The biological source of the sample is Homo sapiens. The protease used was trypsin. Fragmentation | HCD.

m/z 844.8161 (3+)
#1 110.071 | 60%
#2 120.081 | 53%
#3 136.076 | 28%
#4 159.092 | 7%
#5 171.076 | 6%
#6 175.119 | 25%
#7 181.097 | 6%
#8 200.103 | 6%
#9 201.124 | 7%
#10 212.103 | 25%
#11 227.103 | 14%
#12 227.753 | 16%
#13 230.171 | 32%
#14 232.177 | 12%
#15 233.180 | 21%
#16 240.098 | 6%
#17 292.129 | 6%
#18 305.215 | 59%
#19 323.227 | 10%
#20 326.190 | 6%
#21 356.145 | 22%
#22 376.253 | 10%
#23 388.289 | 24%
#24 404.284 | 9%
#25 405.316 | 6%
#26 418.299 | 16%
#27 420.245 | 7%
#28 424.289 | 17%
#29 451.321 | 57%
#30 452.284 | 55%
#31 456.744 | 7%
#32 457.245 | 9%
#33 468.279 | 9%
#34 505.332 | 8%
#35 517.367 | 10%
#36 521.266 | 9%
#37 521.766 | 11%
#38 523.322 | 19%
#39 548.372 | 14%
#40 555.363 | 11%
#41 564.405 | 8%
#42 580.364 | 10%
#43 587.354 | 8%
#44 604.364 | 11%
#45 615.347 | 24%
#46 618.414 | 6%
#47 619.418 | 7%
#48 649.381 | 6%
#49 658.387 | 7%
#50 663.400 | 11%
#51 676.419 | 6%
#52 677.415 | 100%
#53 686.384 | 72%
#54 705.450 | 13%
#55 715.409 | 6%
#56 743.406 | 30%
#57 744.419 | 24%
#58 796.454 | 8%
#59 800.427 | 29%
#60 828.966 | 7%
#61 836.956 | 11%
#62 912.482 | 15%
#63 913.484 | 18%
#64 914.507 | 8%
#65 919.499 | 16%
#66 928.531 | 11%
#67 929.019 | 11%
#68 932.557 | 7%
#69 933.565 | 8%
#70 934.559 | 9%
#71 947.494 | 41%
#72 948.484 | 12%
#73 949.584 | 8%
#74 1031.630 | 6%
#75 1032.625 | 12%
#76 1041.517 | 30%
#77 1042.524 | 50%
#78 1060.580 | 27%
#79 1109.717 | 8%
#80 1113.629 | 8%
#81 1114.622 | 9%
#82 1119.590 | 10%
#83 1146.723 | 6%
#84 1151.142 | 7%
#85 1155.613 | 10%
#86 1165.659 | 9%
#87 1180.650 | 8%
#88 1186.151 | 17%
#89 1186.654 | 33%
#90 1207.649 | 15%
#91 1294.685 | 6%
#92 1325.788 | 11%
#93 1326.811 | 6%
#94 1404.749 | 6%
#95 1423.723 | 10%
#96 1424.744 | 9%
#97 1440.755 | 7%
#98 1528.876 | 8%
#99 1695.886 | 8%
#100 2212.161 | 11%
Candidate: [TMTpro]-FYQGFLFSEK[TMTpro]PEK[TMTpro]
Estimated probability: 99%
Error: +0.7 ppm
Matched intensity: 39%
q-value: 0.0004
Measured neutral mass: 2531.426 Da
Order not shown by the fragments: none
Identified fragments:
- 451.321: y1 +K[TMTpro]
- 580.364: y2 +E
- 677.415: y3 +P
- 1109.717: y4 +K[TMTpro]
- 555.363: y4^2+
- 1325.788: y6 +SE
- 663.400: y6^2+
- 452.284: b1 +[TMTpro]-F
- 615.347: b2 +Y
- 743.406: b3 +Q
- 800.427: b4 +G
- 947.494: b5 +F
- 1060.580: b6 +L
- 1207.649: b7 +F
- 1294.685: b8 +S
- 1423.723: b9 +E
- 424.289: a1
- 587.354: a2
- 715.409: a3
- 919.499: a5
- 649.381: int. SEK[TMTpro]
- 796.454: int. FSEK[TMTpro]
- 120.081: immonium F
- 136.076: immonium Y
- 305.215: tag ion